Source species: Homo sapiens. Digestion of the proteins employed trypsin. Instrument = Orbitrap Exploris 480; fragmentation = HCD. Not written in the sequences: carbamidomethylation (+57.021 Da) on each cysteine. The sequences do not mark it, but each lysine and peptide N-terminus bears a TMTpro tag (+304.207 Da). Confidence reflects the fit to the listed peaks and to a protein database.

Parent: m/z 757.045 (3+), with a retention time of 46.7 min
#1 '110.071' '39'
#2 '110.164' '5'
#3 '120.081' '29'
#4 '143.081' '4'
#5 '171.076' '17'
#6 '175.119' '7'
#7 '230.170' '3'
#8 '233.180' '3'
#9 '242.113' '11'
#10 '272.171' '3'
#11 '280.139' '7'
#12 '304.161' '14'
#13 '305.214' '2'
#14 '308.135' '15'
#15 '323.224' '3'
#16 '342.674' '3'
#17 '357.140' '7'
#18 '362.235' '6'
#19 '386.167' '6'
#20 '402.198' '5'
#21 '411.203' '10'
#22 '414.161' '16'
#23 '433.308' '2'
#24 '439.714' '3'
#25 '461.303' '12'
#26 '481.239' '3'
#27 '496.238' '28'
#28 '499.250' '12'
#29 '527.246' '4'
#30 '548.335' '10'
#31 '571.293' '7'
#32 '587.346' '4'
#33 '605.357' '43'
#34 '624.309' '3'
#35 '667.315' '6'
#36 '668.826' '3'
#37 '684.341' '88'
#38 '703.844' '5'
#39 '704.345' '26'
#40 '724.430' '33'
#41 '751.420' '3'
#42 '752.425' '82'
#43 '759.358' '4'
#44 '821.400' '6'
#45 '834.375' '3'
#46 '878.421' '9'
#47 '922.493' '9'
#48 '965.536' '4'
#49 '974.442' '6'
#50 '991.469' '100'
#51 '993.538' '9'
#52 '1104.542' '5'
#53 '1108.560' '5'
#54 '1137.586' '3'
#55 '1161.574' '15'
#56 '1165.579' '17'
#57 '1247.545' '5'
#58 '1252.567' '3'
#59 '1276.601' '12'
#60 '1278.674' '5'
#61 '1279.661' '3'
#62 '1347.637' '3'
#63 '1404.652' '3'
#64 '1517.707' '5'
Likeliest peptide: GVSGFP(ox)GADGIP(ox)GHP(ox)GQGGPR [0.90]
Elemental formula: C91[13C]7H150N28[15N]2O32
Calculated mass: 2268.1208 Da
Backbone bonds with an ion: 17 of 20
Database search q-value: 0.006
Protein: Collagen alpha-2(IV) chain (COL4A2, P08572)
Position in protein: 109-129
Taxon: Homo sapiens
Precursor neutral mass: 2268.113 Da
Residues the ladder does not order: G16-G19
Peak annotations:
| m/z | ion |
|---|---|
| 175.119 | y1 |
| 272.171 | y2 |
| 571.293 | y6 |
| 684.341 | y7 |
| 342.674 | y7²⁺ |
| 821.400 | y8 |
| 411.203 | y8²⁺ |
| 878.421 | y9 |
| 439.714 | y9²⁺ |
| 991.469 | y10 |
| 496.238 | y10²⁺ |
| 1161.574 | y12 |
| 1276.601 | y13 |
| 1347.637 | y14 |
| 1404.652 | y15 |
| 1517.707 | y16 |
| 759.358 | y16²⁺ |
| 362.235 | b1 |
| 461.303 | b2 |
| 548.335 | b3 |
| 605.357 | b4 |
| 752.425 | b5 |
| 922.493 | b7 |
| 993.538 | b8 |
| 1108.560 | b9 |
| 1165.579 | b10 |
| 1278.674 | b11 |
| 667.315 | y7-NH3 |
| 974.442 | y10-NH3 |
| 587.346 | b4-H2O |
| 433.308 | a2 |
| 724.430 | a5 |
| 965.536 | a8 |
| 1137.586 | a10 |
| 143.081 | int P(ox)G-CO |
| 171.076 | int P(ox)G |
| 242.113 | int P(ox)GA |
| 308.135 | int P(ox)GH |
| 357.140 | int P(ox)GAD |
| 414.161 | int P(ox)GADG |
| 527.246 | int P(ox)GADGI |
| 110.071 | imm(H) |
| 120.081 | imm(F) |
| 305.214 | cleaved tag |